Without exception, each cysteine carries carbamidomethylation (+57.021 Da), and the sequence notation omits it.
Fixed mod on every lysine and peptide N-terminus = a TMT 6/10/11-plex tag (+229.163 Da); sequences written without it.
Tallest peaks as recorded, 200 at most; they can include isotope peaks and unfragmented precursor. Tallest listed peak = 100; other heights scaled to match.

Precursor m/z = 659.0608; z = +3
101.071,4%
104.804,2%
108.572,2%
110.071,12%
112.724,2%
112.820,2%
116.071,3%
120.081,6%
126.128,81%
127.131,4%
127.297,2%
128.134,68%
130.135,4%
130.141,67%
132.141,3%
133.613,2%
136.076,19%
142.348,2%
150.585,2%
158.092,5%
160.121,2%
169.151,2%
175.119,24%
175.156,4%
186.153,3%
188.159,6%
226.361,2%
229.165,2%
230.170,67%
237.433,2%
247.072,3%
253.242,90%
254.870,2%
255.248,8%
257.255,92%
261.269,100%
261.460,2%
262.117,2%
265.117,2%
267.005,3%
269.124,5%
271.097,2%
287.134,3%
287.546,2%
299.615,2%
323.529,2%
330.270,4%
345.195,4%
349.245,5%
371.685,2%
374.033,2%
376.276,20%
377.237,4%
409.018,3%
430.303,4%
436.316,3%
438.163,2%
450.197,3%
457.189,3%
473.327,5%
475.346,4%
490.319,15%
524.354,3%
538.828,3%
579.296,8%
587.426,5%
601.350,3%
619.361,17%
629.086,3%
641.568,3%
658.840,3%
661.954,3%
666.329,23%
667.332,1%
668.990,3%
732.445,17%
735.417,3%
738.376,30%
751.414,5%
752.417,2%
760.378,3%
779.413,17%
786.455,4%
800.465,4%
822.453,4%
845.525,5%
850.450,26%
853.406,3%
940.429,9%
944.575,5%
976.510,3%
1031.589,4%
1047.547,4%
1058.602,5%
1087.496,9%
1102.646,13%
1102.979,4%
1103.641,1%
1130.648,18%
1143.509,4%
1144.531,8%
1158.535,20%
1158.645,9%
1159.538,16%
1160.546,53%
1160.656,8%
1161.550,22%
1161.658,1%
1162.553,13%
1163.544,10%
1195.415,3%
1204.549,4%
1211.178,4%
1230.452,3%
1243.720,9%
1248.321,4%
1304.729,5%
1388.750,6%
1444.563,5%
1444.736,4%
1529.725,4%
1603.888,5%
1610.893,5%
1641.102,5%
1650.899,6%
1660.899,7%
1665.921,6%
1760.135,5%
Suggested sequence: KIEDGEILENK - 90%
PTMs: only the fixed ones
Monoisotopic mass: 1974.1606 Da
Mass error: -0.0 ppm
Taxon: Mytilus galloprovincialis
Observed mass: 1974.161 Da
Stretches of unproven order: I2-D4, G5-E6
Assignments: tag reporter (126.128), tag reporter (127.131), tag reporter (128.134), tag reporter (130.135), tag reporter (130.141), tag ion (230.170), y1 (376.276), y2 (490.319), b1 (587.426), y3-H2O (601.350), y3 (619.361), y4 (732.445), b10^2 (800.465), y5 (845.525), b4 (944.575), y7 (1031.589), a6 (1102.646), a6 M+1 (1103.641), b6 (1130.648), b7 (1243.720), y10 (1388.750)

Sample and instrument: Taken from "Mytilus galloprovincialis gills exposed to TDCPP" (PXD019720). The sample was taken from Mytilus galloprovincialis. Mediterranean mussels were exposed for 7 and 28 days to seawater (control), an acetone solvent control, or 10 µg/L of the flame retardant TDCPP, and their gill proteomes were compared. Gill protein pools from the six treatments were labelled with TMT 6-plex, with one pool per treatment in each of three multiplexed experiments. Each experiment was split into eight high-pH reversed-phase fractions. The sample: run type: fraction series; material: gills; mixed conditions: control, solvent control (acetone) and TDCPP 10 µg/L at 7 and 28 days; extract: high pH reversed-phase peptide fraction; fraction: fraction 3. Digest: trypsin. Acquisition was done on LTQ Orbitrap Elite.